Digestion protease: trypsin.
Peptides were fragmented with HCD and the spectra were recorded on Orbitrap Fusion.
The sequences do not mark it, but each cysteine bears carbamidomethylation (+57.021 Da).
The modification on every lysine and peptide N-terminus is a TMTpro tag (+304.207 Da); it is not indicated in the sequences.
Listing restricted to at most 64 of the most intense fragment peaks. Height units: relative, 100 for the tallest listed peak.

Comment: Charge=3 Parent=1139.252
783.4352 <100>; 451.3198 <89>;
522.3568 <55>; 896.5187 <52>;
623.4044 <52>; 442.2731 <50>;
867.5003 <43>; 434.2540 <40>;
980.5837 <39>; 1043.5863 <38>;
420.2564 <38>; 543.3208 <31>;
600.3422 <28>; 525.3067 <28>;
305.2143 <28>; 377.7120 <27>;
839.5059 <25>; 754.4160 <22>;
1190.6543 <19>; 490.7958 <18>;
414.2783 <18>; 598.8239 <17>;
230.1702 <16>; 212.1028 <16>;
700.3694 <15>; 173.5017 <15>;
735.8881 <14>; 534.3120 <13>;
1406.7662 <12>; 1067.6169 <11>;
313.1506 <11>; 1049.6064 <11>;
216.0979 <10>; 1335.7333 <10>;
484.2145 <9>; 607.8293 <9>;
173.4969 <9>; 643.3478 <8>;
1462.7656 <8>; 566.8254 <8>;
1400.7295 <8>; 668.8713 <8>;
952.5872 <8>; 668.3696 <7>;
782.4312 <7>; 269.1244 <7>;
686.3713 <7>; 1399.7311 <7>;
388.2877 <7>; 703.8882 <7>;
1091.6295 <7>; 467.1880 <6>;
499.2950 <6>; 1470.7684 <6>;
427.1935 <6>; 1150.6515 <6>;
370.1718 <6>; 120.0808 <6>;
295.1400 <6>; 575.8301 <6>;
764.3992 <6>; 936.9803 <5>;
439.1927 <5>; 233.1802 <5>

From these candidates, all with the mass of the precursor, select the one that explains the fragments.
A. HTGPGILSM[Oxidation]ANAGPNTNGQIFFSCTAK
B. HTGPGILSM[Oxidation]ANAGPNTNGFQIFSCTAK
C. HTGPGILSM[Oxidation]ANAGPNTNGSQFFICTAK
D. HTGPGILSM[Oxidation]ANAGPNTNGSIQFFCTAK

(C)
Series b and y, matched ions: 23 for A, 23 for B, 26 for C and 23 for D.

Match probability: 0.99
What each peak is: 451.3198: y1; 522.3568: y2; 623.4044: y3; 783.4352: y4; 896.5187: y5; 1043.5863: y6; 1190.6543: y7; 1462.7656: y10; 442.2731: b1; 543.3208: b2; 600.3422: b3; 754.4160: b5; 377.7120: b5 2+; 867.5003: b6; 434.2540: b6 2+; 980.5837: b7; 490.7958: b7 2+; 1067.6169: b8; 534.3120: b8 2+; 607.8293: b9 2+; 643.3478: b10 2+; 1399.7311: b11; 700.3694: b11 2+; 1470.7684: b12; 735.8881: b12 2+; 764.3992: b13 2+; 525.3067: b2-H2O; 1049.6064: b8-H2O; 1150.6515: b9-CH4SO; 598.8239: b9-H2O 2+; 1335.7333: b11-CH4SO; 1406.7662: b12-CH4SO; 414.2783: a1; 839.5059: a6; 952.5872: a7; 212.1028: PN internal; 216.0979: NT internal; 269.1244: GPN internal; 295.1400: PNT-H2O internal; 313.1506: PNT internal; 370.1718: GPNT internal; 427.1935: PNTN internal; 484.2145: PNTNG internal; 120.0808: imm(F); 305.2143: intact tag; 1400.7295: b11 13C